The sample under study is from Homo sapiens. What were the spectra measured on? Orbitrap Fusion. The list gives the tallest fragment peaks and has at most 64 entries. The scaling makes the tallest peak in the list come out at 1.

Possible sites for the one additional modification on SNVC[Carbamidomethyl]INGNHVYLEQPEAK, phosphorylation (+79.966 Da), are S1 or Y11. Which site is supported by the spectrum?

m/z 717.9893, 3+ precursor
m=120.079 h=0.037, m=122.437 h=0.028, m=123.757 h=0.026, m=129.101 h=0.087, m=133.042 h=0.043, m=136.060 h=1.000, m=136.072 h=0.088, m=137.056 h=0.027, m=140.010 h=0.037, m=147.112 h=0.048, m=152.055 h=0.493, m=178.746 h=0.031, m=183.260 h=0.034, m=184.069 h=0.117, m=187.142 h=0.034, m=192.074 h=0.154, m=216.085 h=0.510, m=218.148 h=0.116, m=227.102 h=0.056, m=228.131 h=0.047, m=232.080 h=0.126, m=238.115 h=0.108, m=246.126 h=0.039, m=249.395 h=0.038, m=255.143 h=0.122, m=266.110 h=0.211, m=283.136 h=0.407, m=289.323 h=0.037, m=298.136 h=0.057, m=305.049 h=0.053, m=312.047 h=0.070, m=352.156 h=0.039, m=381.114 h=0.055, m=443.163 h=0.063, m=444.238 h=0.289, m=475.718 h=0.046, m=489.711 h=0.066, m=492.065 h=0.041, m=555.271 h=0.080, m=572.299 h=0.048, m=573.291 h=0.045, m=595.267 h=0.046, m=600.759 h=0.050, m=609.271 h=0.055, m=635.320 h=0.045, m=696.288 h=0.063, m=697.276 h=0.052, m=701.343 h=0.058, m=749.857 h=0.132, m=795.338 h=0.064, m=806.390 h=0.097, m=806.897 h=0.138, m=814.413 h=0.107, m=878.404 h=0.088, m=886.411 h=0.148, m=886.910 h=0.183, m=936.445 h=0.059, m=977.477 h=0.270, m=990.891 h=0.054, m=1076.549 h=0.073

The answer is S1, corresponding to S[Phospho]NVC[Carbamidomethyl]INGNHVYLEQPEAK. Ion evidence (y_13++ at 749.857, y_15++ at 886.411 and y_8 at 977.477) fits S1, not Y11.

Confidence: secure, 99%
Peaks accounted for:
ion	m/z
y_1 +K	147.112
y_2 +A	218.148
y_4 +PE	444.238
y_5 +Q	572.299
y_6 +E	701.343
y_7 +L	814.413
y_8 +Y	977.477
y_9 +V	1076.549
y_13++	749.857
y_14++ +I	806.390
y_15++ +C[Carbamidomethyl]	886.411
b_3 +S[Phospho]NV	381.114
y_1-H2O	129.101
y_5-NH3	555.271
b_2-H3PO4	184.069
b_3-H3PO4	283.136
b_4-H3PO4	443.163
b_9-H3PO4++	489.711
a_1	140.010
internal PEA	298.136
Imm-C(cam)	133.042
Imm-Y	136.072
y_14++ iso1	806.897
y_15++ iso1	886.910